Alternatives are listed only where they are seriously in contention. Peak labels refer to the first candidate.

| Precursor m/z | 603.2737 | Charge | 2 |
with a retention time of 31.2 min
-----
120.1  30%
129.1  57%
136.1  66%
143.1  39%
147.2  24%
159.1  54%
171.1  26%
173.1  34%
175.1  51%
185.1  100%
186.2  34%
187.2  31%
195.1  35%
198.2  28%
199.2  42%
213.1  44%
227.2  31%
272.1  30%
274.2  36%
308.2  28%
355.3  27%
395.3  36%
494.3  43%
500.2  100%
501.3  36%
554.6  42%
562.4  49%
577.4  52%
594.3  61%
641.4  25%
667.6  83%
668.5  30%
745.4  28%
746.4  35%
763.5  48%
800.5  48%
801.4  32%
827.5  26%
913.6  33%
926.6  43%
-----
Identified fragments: 175.1 y1; 395.3 y3; 494.3 y4; 641.4 y5; 827.5 y6; 198.2 b2-H2O; 594.3 p-H2O²⁺; 136.1 imm Y; 159.1 imm W
Candidates:
#1 QSYWM(ox)VYGR (very strong)
Modifications: oxidation on M5
Mass error: -0.6 ppm
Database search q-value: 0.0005

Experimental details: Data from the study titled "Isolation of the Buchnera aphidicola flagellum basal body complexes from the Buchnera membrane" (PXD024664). Origin (species): Buchnera aphidicola str. APS (Acyrthosiphon pisum). Sample conditions: strain: APS (symbiont of Acyrthosiphon pisum); material: Buchnera cells isolated from pea aphids; host: Acyrthosiphon pisum line LSR1, 4th instar. Enzyme: trypsin. The data come from Orbitrap Fusion. Fragment tolerance: 0.5 m/z.